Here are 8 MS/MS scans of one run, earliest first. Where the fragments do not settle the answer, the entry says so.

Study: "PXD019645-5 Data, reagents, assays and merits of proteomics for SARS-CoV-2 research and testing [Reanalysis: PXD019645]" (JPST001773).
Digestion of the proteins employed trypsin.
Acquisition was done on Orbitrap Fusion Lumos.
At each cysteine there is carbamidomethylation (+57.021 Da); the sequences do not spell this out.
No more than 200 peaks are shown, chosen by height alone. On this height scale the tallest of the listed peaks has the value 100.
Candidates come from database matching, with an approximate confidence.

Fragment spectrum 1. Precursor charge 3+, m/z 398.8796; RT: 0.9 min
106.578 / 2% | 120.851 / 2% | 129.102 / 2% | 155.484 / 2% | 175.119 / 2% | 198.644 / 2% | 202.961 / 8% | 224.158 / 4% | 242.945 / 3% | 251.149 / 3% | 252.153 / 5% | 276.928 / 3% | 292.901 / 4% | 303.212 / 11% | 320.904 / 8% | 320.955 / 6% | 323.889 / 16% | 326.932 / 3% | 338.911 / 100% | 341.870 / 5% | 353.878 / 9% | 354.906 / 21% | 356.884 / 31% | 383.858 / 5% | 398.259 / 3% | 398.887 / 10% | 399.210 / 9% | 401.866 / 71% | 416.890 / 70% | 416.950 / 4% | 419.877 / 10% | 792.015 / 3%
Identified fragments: no ion series assigned
Hits: unknown

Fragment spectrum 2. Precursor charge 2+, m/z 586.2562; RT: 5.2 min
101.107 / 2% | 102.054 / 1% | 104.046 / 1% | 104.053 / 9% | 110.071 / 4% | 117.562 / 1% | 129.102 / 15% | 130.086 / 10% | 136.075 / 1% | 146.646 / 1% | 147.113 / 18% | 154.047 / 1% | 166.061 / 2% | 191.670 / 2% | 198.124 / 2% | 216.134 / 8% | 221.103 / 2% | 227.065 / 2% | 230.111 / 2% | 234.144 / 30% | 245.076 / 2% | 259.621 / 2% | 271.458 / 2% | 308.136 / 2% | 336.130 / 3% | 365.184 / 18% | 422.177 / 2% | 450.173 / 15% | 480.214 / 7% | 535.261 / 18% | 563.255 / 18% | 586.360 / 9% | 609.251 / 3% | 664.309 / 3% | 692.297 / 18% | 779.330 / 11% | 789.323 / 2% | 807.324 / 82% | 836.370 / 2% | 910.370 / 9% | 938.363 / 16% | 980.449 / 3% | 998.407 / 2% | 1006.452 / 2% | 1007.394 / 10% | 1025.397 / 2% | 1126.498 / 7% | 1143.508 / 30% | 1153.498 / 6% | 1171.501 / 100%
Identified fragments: no ion series assigned
Hits: no reliable match

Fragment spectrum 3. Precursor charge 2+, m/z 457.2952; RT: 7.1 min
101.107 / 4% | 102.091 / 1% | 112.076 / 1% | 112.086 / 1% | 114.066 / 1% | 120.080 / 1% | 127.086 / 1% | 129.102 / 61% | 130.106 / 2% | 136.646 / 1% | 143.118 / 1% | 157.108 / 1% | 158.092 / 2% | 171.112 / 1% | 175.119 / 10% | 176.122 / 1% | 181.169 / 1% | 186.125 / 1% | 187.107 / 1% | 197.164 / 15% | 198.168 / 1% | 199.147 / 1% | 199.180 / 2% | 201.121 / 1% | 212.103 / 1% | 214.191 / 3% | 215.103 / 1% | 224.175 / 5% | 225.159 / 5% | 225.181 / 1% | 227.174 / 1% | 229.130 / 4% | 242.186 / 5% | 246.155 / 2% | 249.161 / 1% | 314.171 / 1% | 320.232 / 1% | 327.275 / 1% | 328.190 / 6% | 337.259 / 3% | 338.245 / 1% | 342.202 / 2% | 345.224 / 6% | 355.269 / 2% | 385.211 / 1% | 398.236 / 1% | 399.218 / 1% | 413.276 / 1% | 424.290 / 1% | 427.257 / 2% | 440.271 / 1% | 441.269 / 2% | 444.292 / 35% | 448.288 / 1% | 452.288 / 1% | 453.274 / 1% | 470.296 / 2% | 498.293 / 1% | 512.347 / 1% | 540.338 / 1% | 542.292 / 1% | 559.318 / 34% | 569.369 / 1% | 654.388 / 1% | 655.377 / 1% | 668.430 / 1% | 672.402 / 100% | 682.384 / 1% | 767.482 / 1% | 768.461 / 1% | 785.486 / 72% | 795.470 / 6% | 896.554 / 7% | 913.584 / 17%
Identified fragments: 559.318 y5, 672.402 y6, 785.486 y7, 242.186 b2, 355.269 b3, 767.482 b7, 129.102 y1-18, 186.125 y2-18, 187.107 y2-17, 542.292 y5-17, 655.377 y6-17, 328.190 y6-17^2+, 768.461 y7-17, 224.175 b2-18, 225.159 b2-17, 337.259 b3-18, 338.245 b3-17, 101.107 a1, 214.191 a2, 327.275 a3, 448.288 precursor-18^2+, 913.584 precursor, 143.118 internal IG-28, 171.112 internal IG, 199.180 internal LL-28, 227.174 internal LL, 130.106 y1-18 M+1, 225.181 b2-18 M+1
Hits:
1. KLLQNIGK, favoured
2. LKLEAIAR, outside chance
More than one sequence is compatible with the scan.

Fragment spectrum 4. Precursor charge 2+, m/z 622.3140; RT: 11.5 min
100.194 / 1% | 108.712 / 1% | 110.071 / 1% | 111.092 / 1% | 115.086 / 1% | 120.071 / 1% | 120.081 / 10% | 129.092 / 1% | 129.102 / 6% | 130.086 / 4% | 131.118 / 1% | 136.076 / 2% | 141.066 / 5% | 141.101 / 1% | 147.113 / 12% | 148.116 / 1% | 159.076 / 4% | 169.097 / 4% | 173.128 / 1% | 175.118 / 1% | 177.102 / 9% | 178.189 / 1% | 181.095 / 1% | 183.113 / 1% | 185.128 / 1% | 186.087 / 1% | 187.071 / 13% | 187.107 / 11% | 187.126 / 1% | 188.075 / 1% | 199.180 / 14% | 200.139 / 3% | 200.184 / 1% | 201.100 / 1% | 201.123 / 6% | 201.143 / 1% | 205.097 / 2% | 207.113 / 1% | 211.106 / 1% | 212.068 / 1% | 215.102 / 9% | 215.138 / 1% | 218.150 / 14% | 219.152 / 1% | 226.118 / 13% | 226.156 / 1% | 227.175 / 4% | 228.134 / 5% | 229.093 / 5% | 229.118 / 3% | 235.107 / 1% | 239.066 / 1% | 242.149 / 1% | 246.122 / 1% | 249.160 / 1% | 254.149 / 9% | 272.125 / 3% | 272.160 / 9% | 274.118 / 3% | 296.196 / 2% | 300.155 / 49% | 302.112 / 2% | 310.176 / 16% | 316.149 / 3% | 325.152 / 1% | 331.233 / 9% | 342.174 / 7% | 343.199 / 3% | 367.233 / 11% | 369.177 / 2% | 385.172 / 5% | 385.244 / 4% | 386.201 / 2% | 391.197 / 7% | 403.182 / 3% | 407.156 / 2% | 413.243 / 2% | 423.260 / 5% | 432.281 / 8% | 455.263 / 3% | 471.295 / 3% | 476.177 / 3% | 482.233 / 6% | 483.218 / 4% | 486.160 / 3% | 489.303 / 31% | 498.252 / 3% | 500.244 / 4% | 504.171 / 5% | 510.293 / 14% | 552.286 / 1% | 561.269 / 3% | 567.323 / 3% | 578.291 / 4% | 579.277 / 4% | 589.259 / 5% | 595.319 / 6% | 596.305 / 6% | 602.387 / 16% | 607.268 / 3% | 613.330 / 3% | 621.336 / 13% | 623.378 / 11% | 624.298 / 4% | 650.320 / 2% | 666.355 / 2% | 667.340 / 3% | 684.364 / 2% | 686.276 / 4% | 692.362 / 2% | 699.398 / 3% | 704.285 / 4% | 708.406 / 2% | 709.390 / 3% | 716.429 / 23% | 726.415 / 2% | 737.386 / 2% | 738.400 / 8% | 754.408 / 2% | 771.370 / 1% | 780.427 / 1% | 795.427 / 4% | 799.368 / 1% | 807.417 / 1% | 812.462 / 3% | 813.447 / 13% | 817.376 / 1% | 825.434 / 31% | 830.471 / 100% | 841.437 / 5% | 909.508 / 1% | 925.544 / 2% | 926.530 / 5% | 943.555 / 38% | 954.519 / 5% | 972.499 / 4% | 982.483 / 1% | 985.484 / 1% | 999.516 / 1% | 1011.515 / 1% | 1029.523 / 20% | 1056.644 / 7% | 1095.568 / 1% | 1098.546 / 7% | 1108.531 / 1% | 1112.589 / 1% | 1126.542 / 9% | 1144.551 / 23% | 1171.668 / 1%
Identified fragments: no ion series assigned
Hits: unidentified

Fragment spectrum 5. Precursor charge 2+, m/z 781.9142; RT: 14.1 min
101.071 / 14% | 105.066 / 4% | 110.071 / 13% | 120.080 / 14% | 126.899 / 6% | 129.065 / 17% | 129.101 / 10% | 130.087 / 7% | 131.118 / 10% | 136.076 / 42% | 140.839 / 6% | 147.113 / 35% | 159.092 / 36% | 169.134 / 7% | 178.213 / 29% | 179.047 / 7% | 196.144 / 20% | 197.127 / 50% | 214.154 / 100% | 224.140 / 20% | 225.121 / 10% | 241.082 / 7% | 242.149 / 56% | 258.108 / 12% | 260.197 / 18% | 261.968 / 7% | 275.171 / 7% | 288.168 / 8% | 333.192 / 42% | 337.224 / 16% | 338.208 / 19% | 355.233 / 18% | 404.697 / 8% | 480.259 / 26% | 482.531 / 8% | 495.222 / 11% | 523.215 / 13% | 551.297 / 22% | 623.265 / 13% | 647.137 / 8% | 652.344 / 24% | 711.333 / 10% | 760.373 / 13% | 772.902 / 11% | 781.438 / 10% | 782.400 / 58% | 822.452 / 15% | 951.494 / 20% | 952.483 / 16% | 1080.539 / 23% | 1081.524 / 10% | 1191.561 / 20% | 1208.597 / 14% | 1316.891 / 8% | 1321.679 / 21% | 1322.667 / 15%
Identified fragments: no ion series assigned
Hits: no peptide assigned

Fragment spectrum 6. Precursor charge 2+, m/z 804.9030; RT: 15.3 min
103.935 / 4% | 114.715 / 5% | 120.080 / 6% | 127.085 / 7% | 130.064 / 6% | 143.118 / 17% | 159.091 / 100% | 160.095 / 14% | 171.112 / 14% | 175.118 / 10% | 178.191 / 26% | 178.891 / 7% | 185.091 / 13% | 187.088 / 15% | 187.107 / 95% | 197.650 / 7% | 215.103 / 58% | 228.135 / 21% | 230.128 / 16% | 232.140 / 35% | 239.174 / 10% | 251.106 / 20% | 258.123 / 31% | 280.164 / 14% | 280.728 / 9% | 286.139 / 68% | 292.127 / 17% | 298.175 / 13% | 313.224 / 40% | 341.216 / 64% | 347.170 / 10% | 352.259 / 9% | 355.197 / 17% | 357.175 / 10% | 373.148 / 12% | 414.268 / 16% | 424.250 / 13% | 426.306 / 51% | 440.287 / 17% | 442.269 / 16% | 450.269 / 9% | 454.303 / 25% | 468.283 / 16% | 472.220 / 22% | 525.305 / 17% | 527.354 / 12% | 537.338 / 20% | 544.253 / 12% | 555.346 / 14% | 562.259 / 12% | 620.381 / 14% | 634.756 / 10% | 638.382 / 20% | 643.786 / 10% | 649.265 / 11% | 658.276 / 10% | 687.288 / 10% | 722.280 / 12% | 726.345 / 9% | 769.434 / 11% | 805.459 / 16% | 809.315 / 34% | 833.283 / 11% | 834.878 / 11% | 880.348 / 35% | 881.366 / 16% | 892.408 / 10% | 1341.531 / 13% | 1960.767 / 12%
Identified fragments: no ion series assigned
Hits: unknown

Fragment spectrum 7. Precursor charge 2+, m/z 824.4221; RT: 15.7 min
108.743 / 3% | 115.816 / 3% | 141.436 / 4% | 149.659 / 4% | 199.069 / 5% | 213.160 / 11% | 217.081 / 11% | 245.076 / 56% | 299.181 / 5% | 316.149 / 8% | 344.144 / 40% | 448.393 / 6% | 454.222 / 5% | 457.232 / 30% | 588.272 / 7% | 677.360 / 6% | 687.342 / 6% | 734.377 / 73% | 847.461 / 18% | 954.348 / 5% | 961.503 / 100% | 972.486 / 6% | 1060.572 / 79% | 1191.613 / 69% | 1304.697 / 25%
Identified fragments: no ion series assigned
Hits: unidentified

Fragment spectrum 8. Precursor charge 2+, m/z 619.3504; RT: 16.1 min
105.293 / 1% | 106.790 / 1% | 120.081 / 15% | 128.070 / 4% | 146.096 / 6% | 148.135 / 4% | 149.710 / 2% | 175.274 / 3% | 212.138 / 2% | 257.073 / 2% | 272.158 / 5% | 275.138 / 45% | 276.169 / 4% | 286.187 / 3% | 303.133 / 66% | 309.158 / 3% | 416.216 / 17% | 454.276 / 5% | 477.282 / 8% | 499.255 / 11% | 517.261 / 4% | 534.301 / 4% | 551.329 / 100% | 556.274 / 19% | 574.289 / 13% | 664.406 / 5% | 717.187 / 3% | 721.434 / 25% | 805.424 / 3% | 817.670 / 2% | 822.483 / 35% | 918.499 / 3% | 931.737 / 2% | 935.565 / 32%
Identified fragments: no ion series assigned
Hits: not identified